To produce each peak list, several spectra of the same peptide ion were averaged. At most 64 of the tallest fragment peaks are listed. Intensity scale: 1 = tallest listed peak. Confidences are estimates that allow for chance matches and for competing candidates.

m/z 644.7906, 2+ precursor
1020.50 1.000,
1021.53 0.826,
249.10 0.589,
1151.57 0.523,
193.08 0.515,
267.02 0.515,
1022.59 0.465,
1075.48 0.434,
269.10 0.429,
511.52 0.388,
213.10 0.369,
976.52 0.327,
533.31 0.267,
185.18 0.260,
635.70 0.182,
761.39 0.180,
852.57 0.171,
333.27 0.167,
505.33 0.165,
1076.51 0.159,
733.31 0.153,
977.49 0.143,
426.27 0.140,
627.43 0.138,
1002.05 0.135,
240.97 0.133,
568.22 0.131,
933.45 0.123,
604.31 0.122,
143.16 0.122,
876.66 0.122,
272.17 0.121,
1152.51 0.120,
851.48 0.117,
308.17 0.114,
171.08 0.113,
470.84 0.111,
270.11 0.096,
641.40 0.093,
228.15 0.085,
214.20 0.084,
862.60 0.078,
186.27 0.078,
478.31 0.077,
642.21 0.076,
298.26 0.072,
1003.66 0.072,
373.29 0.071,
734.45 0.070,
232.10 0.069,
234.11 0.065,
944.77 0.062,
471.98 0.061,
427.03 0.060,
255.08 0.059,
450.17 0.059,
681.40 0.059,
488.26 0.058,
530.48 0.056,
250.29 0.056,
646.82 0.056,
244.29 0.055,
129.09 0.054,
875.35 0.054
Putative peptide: HMSGDIDNFPR, 0.99
PTMs: none
Formula: C54H81N17O18S
Matched intensity: 33%
Protein match: Luciferase-like monooxygenase (yhbW, P0ADV5)
Species: Escherichia coli
Residues whose order the peaks leave open: G4-D5, N8-F9, P10-R11
Fragment matches: 1020.50 y9; 1021.53 y9+i; 1151.57 y10; 269.10 b2; 533.31 y4; 635.70 p-H2O(2+); 761.39 y6; 933.45 y8; 272.17 y2; 1152.51 y10+i; 641.40 b6; 255.08 y2-NH3

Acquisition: Sampled organism(s): Escherichia coli. MS/MS fragmentation: HCD. Fragments were measured at unit resolution, so match them within 0.5 m/z.